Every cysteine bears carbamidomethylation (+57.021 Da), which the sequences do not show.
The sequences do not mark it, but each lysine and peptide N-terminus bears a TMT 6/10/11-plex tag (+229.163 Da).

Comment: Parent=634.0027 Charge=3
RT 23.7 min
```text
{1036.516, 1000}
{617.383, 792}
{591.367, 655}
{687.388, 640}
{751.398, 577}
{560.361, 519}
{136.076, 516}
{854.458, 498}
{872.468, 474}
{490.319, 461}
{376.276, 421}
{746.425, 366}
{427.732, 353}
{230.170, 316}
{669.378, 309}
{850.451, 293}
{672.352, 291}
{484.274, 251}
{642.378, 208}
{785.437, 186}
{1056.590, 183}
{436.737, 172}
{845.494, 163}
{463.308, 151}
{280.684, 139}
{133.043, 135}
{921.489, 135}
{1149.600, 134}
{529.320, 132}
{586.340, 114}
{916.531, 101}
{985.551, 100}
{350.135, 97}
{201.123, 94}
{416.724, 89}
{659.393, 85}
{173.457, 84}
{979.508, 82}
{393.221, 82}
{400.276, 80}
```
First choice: GIEGTYADLCTNK (confidence 99%)
PTMs: only the fixed ones; Calculated mass: 1898.9814 Da; Error: +2.6 ppm; Explained intensity: 54%; Protein match: Long-chain-fatty-acid--CoA ligase 6 (ACSL6, Q9UKU0); Order not shown by the fragments: G1-I2
Matched peaks: 376.276 -> y1+ +K, 490.319 -> y2+ +N, 591.367 -> y3+ +T, 751.398 -> y4+ +C, 979.508 -> y6+ +DL, 400.276 -> b2+ +GI, 529.320 -> b3+ +E, 586.340 -> b4+ +G, 687.388 -> b5+ +T, 850.451 -> b6+ +Y, 921.489 -> b7+ +A, 1036.516 -> b8+ +D, 1149.600 -> b9+ +L, 669.378 -> b5-H2O+, 659.393 -> a5+, 350.135 -> internal YAD, 133.043 -> Imm-C(cam), 136.076 -> Imm-Y, 230.170 -> tag ion

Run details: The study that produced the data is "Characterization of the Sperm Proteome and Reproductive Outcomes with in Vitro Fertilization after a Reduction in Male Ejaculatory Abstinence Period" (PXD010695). Sample origin: Homo sapiens. Experimental condition: material: sperm from semen; clinical group: normal. The digesting enzyme was trypsin. Measured on Orbitrap Fusion (HCD).